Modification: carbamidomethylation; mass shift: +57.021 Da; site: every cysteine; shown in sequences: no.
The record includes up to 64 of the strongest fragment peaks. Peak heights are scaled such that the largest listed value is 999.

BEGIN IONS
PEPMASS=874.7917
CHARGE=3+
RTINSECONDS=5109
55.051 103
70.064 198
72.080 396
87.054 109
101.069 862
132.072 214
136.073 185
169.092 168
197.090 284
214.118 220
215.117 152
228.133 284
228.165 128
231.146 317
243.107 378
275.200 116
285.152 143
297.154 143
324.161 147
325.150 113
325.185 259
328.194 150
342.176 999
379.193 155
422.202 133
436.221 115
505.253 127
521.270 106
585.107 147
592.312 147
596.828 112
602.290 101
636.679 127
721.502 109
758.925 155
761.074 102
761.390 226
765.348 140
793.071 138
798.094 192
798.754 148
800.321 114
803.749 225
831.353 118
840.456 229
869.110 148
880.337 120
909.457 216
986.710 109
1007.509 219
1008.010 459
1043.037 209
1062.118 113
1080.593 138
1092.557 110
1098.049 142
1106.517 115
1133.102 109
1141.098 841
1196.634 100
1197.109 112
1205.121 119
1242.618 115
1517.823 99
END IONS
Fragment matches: [(505.253, "y4+"), (909.457, "y7+"), (596.828, "y10++"), (758.925, "y13++"), (840.456, "y14++"), (1007.509, "y17++"), (1043.037, "y18++"), (1092.557, "y19++"), (1141.098, "y20++"), (1205.121, "y21++"), (803.749, "y21+++"), (214.118, "b2+"), (342.176, "b3+"), (1106.517, "b10+"), (1196.634, "y21-NH3++"), (197.090, "b2-NH3+"), (324.161, "b3-H2O+"), (325.150, "b3-NH3+"), (422.202, "b4-NH3+"), (521.270, "b5-NH3+"), (592.312, "b6-NH3+"), (869.110, "parent-NH3+++"), (228.133, "internal LN"), (243.107, "internal NQ"), (325.185, "internal QPV"), (602.290, "internal PVAGNY"), (70.064, "immonium P"), (72.080, "immonium V"), (87.054, "immonium N"), (101.069, "immonium Q"), (136.073, "immonium Y"), (1008.010, "y17++ M+1")]
Plausible peptides:
- VNQPVAGNYYPLNLGIYIQDDKK - fairly confident, 90%
Elemental formula: C120H184N30O36; Calculated monoisotopic mass: 2621.3490 Da; Matched intensity: 65%; From protein: Lysosomal alpha-mannosidase (L484_008686, W9R0K3); Location: 644-666; Residues the ladder does not order: V1-N2, G7-Y9, P11-N13, L14-I16, Y17-Q19, D20-K23

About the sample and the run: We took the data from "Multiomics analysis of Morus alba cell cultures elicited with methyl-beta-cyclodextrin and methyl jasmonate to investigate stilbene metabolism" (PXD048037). The sample analysed here came from Morus alba. Conditions of this sample: material: suspension culture cells; extract: total protein, phenol extraction, tryptic digest. The peptides come from proteins digested with trypsin. Acquisition: CID on 6550 iFunnel Q-TOF LC/MS.